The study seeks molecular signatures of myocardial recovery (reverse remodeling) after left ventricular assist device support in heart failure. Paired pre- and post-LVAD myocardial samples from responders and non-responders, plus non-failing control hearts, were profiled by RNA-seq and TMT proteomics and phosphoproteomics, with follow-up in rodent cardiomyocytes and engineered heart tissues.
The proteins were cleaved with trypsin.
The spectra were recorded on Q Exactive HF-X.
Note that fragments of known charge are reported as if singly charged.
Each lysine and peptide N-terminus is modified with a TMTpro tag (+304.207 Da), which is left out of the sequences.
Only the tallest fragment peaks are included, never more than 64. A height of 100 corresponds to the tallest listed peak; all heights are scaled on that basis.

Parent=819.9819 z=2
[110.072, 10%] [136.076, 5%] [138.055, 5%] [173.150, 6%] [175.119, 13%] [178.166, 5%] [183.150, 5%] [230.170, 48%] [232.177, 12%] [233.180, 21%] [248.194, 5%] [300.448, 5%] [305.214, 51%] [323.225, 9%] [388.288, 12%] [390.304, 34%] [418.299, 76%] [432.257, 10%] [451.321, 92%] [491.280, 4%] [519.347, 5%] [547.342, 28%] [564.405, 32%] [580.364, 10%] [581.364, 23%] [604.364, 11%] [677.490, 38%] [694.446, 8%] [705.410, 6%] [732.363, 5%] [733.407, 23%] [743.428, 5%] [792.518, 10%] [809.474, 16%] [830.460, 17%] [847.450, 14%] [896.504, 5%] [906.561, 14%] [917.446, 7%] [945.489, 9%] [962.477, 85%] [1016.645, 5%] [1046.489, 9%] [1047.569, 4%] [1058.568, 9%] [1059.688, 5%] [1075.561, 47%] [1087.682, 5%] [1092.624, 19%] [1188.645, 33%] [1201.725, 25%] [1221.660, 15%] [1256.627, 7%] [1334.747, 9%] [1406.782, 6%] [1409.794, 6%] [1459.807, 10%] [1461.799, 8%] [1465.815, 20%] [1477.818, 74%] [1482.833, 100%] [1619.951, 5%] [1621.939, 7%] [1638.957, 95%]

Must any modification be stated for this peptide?
Negative.

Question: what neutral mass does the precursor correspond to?
The calculation (m/z − 1.00728) × 2 returns 1637.949 Da.

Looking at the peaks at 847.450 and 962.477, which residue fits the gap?
Measured gap 115.027 versus residue mass 115.027: a match to aspartate (D).

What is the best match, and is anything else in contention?
LEGENDLLK
Confidence in the match: 99%
Other candidates: none

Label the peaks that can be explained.
1638.957 prec | 451.321 y1 | 962.477 b6 | 418.299 b1 | 305.214 intact tag | 1075.561 b7 | 677.490 y3 | 390.304 a1 | 1188.645 b8 | 564.405 y2 | 547.342 b2 | 733.407 b4 | 1092.624 y7 | 1221.660 y8 | 847.450 b5 | 906.561 y5 | 604.364 b3 | 792.518 y4 | 705.410 a4 | 519.347 a2 | 1047.569 a7

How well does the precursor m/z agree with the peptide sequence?
Error +0.4 ppm vs. calculated m/z 819.9815.

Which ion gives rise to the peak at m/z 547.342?
For m/z 547.342, the assignment is b2: the first 2 residues (LE), charge 1+.